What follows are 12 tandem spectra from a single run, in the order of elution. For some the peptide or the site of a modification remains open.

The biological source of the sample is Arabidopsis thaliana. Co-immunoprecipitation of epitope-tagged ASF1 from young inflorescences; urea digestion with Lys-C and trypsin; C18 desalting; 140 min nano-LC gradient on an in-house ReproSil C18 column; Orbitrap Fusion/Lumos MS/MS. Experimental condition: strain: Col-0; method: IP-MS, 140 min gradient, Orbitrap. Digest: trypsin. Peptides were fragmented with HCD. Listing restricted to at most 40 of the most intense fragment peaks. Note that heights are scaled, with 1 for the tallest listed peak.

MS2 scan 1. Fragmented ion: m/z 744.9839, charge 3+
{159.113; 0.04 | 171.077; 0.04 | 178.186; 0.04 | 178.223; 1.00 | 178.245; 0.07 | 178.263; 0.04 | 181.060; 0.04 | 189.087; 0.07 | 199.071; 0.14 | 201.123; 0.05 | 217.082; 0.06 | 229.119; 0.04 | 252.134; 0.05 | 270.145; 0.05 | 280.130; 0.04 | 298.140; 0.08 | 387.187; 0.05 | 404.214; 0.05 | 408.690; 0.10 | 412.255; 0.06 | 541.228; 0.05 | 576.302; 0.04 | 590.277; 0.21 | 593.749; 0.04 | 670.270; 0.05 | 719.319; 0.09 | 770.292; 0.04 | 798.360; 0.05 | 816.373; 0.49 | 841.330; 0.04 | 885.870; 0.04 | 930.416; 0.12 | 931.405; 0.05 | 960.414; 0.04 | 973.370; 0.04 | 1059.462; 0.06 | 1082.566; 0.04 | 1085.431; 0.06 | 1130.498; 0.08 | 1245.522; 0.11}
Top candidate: ESVES(+27.99)ADNKDAENPEGEQEK
How sure: 25%
Other contenders: ESVESADNK(+27.99)DAENPEGEQEK (prob. 15%); another sequence or form (prob. 60%)
Localization is not certain.
Precursor neutral mass: 2231.930 Da
Peaks accounted for for the first candidate: a2 189.087, b2-H2O 199.071, internal-VE-CO 201.123, b2 217.082, internal-VE 229.119, b3-H2O 298.140, y3-NH3 387.187, y3 404.214, y7²⁺ 408.690, internal-PEGEQ 541.228, y5 590.277, internal-PEGEQE 670.270, y6 719.319, y7-H2O 798.360, y7 816.373, y16-H2O²⁺ 885.870, y8 930.416, y9 1059.462, b10-H2O 1085.431, y10 1130.498, y11 1245.522

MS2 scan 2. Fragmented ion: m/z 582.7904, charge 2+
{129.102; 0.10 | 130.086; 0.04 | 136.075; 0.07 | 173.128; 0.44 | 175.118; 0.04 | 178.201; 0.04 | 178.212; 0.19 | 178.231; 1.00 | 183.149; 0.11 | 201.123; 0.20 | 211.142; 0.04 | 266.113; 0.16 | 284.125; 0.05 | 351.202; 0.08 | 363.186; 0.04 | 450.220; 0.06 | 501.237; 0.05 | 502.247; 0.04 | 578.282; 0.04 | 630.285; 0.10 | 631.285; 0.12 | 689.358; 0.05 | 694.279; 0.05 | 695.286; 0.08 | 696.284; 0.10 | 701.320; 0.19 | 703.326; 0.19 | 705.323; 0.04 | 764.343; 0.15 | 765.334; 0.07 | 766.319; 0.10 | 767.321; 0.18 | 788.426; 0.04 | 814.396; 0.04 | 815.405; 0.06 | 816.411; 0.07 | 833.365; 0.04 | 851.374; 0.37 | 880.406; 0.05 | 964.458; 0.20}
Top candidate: SIISGEQSSEK
How sure: 99%
Modified residues: none; Explained intensity: 33%; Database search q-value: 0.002; Precursor neutral mass: 1163.566 Da; Cleavage: one end was not made by the enzyme; Residues the ladder does not order: S1-I2, G5-E6, S9-K11
Peaks accounted for: y1-H2O 129.102, y1-NH3 130.086, a2 173.128, b2 201.123, y3 363.186, y4 450.220, y5 578.282, y7 764.343, y8-H2O 833.365, y8 851.374, y9 964.458

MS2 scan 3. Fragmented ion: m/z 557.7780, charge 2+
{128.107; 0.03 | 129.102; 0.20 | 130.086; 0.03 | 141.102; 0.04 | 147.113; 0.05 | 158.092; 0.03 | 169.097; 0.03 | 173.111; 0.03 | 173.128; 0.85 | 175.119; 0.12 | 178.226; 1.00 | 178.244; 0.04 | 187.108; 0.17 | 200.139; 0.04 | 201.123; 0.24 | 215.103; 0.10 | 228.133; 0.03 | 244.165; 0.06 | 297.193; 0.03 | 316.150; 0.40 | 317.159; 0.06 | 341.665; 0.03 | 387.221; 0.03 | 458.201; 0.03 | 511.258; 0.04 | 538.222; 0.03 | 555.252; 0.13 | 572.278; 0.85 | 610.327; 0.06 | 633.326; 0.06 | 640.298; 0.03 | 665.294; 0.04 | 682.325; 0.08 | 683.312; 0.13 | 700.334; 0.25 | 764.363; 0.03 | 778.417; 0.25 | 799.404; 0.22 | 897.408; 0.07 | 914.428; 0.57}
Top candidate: SIDVQPNGER
How sure: 99%
Modified residues: none; Explained intensity: 67%; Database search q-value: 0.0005; Precursor neutral mass: 1113.541 Da; Cleavage: one end was not made by the enzyme; Residues the ladder does not order: S1-I2, P6-E9
Peaks accounted for: y1-NH3 158.092, a2 173.128, y1 175.119, internal-DV-CO 187.108, internal-VQ-CO 200.139, b2 201.123, internal-DV 215.103, internal-VQ 228.133, b3 316.150, y6-H2O²⁺ 341.665, y4-NH3 458.201, y5-NH3 555.252, y5 572.278, y6-H2O 682.325, y6-NH3 683.312, y6 700.334, y7 799.404, y8-NH3 897.408, y8 914.428

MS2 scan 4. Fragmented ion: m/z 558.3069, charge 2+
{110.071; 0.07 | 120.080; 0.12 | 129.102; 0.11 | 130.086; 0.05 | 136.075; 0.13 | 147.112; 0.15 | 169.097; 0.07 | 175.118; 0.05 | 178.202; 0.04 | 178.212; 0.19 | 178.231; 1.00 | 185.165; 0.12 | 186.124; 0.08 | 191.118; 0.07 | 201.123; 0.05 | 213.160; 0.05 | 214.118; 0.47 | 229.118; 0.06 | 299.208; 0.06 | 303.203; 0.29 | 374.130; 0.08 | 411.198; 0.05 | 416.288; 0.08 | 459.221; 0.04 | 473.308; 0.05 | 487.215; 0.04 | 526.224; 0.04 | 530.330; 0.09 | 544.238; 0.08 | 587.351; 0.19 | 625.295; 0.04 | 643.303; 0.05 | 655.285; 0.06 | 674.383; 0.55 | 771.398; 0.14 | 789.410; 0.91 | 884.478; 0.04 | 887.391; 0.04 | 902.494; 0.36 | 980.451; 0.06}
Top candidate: GGVIDSGGGIGVK
How sure: 99%
Modified residues: none; Explained intensity: 63%; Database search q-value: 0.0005; Precursor neutral mass: 1114.599 Da; Cleavage: one end was not made by the enzyme; Residues the ladder does not order: G1-V3, G11-V12
Peaks accounted for: y1-H2O 129.102, y1-NH3 130.086, y1 147.112, internal-VI-CO 185.165, a3 186.124, internal-ID-CO 201.123, internal-VI 213.160, b3 214.118, internal-ID 229.118, y3 303.203, y4 416.288, y5 473.308, y6 530.330, y7 587.351, b8-H2O 625.295, b8 643.303, y8 674.383, y9-H2O 771.398, y9 789.410, y10-H2O 884.478, y10 902.494

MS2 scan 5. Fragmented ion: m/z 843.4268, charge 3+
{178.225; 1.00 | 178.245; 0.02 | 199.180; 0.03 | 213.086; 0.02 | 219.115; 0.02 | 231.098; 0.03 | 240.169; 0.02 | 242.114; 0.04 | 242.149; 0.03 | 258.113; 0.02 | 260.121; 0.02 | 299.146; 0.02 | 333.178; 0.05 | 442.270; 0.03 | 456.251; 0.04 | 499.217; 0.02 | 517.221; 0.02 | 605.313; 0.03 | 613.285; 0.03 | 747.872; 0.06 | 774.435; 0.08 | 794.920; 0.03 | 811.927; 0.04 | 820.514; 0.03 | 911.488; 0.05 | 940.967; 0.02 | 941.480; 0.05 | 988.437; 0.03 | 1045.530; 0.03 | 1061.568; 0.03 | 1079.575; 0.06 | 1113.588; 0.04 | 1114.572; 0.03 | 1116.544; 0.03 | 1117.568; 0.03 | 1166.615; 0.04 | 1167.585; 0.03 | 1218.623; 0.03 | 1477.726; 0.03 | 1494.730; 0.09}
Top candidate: TGTEQLQFKPC(+57.02)ASPAHGLTAVGEK isolated at M+1
How sure: 90%
Modified residues: carbamidomethylation on C11; Explained intensity: 32%; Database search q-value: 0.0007; Precursor neutral mass: 2527.259 Da (M+1 peak); Residues the ladder does not order: T1-T3, E4-Q5, L6-F8, P10-A12, P14-A15, G17-V21, G22-K24
Peaks accounted for: b3-H2O 242.114, b3 260.121, y3 333.178, y9²⁺ 456.251, b5-H2O 499.217, b5 517.221, b6-NH3 613.285, y15²⁺ 747.872, y8 774.435, y16²⁺ 811.927, y9 911.488, y18-NH3²⁺ 940.967, y11-H2O 1061.568, y11 1079.575, b22-H2O²⁺ 1117.568, y12 1166.615, y15-NH3 1477.726, y15 1494.730

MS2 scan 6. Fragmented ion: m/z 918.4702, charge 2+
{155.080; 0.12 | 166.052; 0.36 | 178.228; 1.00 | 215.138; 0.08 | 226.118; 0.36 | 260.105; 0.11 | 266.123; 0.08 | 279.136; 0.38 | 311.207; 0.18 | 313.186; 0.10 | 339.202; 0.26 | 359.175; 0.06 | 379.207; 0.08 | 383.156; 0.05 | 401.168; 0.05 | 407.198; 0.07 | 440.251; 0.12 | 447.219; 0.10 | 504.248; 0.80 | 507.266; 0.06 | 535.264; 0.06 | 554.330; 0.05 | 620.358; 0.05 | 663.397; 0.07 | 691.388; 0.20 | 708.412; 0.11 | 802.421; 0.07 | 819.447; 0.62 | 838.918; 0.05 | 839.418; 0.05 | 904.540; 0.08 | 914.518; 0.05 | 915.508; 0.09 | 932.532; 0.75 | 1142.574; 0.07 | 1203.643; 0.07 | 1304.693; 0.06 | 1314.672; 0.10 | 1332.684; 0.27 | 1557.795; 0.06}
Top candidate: LAQLQHQLPSSEPGALM(+15.99)
How sure: 99%
Modified residues: oxidation on M17; Explained intensity: 74%; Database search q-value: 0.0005; Precursor neutral mass: 1834.926 Da; Cleavage: one end was not made by the enzyme; Residues the ladder does not order: L1-Q3, L4-Q5, P9-S11, G14-A15
Peaks accounted for: internal-PG 155.080, y1 166.052, y2-CH4SO 215.138, internal-PGA 226.118, internal-QH 266.123, y2 279.136, b3 313.186, internal-QLP 339.202, internal-LQH 379.207, internal-PSSE 401.168, y4 407.198, y5-CH4SO 440.251, y5 504.248, internal-QLQH 507.266, b5 554.330, a6 663.397, b6 691.388, b7-NH3 802.421, b7 819.447, a8 904.540, b8-H2O 914.518, b8-NH3 915.508, b8 932.532, b11 1203.643, a12 1304.693, b12-H2O 1314.672, b12 1332.684, b15 1557.795

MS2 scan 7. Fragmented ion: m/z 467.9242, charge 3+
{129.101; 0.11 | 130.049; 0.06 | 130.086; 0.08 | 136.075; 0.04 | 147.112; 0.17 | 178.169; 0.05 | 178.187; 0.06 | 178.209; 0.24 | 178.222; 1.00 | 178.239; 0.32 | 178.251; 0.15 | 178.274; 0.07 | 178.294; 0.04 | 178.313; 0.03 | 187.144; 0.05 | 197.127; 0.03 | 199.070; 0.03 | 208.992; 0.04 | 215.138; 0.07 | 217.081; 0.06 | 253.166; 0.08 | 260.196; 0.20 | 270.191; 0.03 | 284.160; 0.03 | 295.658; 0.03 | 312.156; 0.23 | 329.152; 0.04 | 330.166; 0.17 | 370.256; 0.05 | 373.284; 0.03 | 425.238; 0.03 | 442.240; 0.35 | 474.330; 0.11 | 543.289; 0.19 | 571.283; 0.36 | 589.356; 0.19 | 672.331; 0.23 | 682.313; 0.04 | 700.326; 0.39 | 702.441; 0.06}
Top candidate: IRGDEELDTLIK
How sure: 99%
Modified residues: none; Explained intensity: 55%; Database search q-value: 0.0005; Precursor neutral mass: 1400.751 Da; Cleavage: one end was not made by the enzyme; Residues the ladder does not order: I1-R2, G3-D4
Peaks accounted for: y1-H2O 129.101, y1-NH3 130.086, y1 147.112, y3²⁺ 187.144, b2-NH3 253.166, y2 260.196, b2 270.191, internal-LDT-H2O 312.156, internal-LDT 330.166, y3 373.284, b4 442.240, y4 474.330, a5 543.289, b5 571.283, y5 589.356, a6 672.331, b6-H2O 682.313, b6 700.326, y6 702.441

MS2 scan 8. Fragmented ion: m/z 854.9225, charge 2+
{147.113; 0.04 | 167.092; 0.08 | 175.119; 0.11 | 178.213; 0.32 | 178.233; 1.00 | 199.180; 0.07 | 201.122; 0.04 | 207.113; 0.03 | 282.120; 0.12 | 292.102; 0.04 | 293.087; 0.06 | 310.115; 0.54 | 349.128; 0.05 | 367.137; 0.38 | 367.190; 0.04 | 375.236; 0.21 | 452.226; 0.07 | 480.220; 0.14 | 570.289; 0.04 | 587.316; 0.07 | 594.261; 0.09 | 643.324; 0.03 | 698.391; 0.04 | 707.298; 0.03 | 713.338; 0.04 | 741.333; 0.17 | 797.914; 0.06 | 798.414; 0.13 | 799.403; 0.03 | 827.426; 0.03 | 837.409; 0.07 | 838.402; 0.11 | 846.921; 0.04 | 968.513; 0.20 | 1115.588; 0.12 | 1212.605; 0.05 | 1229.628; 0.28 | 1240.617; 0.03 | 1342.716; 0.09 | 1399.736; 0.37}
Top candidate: (+57.02)-DHGINFIGPNPDSIR
How sure: 55%
Other contenders: DH(+57.02)GINFIGPNPDSIR (prob. 15%); another sequence or form (prob. 30%)
Localization is not certain.
Precursor neutral mass: 1707.830 Da
Peaks accounted for for the first candidate: y1 175.119, internal-SI 201.122, a2 282.120, b2-H2O 292.102, b2 310.115, b3-H2O 349.128, b3 367.137, y3 375.236, a4 452.226, b4 480.220, y5-NH3 570.289, y5 587.316, b5 594.261, a6 713.338, b6 741.333, y7 798.414, y8-NH3 838.402, y9 968.513, y10 1115.588, y11-NH3 1212.605, y11 1229.628, y12 1342.716, y13 1399.736

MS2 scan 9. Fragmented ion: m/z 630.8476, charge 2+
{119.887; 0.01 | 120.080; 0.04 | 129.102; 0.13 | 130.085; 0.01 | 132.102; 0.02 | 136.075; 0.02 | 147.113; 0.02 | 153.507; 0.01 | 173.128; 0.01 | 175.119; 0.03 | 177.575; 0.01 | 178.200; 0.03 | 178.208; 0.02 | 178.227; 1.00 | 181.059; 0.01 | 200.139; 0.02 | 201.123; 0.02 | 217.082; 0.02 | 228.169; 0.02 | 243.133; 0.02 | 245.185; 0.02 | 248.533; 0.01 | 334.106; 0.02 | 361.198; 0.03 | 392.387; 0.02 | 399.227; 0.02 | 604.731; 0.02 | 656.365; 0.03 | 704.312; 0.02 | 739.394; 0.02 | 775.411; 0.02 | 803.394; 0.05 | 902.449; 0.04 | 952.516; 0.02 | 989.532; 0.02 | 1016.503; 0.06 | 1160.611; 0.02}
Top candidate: VKLEGEM(+15.99)VNLL
How sure: 90%
Modified residues: oxidation on M7; Explained intensity: 12%; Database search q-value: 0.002; Precursor neutral mass: 1259.681 Da; Cleavage: one end was not made by the enzyme; Residues the ladder does not order: V1-K2, L3-E6, V8-N9
Peaks accounted for: y1 132.102, b2 228.169, y2 245.185, b6 656.365, b7-CH4SO 739.394, b7 803.394, b9 1016.503

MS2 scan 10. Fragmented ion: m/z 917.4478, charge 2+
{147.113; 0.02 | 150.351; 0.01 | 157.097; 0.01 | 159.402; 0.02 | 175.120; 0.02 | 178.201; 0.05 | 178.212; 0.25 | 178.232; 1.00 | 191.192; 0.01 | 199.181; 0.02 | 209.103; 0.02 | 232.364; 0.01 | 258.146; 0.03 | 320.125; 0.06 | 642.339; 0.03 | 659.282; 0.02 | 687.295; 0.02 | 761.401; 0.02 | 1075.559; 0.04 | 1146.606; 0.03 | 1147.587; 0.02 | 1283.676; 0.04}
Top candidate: DGFMVHASQVTLGDVEK isolated at M+1
How sure: 90%
Modified residues: none; Explained intensity: 16%; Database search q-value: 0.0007; Precursor neutral mass: 1832.881 Da (M+1 peak); Residues the ladder does not order: D1-F3, M4-V5, S8-V10, T11-E16
Peaks accounted for: y1 147.113, y2-H2O 258.146, b3 320.125, y12²⁺ 642.339, b6 687.295, y7 761.401, y10 1075.559, y11 1146.606, y12 1283.676

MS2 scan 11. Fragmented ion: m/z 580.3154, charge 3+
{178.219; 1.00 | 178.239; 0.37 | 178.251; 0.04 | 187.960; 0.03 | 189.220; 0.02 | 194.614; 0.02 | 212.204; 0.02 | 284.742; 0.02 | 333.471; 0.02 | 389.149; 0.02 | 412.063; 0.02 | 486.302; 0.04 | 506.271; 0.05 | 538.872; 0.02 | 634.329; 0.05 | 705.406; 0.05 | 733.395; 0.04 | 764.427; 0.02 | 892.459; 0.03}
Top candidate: RSVYQVLENYTLPR isolated at M+1
How sure: 90%
Modified residues: none; Explained intensity: 14%; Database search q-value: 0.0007; Precursor neutral mass: 1737.924 Da (M+1 peak); Residues the ladder does not order: R1-Y4, E8-Y10, T11-R14
Peaks accounted for: y4 486.302, b4 506.271, b5 634.329, a6 705.406, b6 733.395, y7 892.459

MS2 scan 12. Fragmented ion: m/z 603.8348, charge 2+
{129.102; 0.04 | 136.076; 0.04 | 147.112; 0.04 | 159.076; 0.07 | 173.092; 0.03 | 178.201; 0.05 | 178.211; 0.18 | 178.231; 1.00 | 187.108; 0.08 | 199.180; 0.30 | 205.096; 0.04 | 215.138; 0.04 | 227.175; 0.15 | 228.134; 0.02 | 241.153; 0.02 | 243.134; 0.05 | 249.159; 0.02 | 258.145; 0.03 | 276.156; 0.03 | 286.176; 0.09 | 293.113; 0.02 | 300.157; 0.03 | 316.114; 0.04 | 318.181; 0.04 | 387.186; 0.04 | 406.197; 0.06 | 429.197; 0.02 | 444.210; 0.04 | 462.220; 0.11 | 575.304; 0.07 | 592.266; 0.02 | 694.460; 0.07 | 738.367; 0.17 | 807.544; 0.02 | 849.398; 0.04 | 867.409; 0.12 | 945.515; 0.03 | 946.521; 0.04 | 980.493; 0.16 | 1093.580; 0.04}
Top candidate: LLLEYLE(+57.02)EK
How sure: 75%
Other contenders: another sequence or form (prob. 25%)
Precursor neutral mass: 1205.655 Da
Peaks accounted for: y1-H2O 129.102, Y immonium 136.076, y1 147.112, a2 199.180, b2 227.175, y2-H2O 258.145, y2 276.156, internal-LEY 406.197, internal-LE(+57.02)E 429.197, y3-H2O 444.210, y3 462.220, y4 575.304, internal-EYLE(+57.02) 592.266, y5 738.367, y6-H2O 849.398, y6 867.409, y7 980.493, y8 1093.580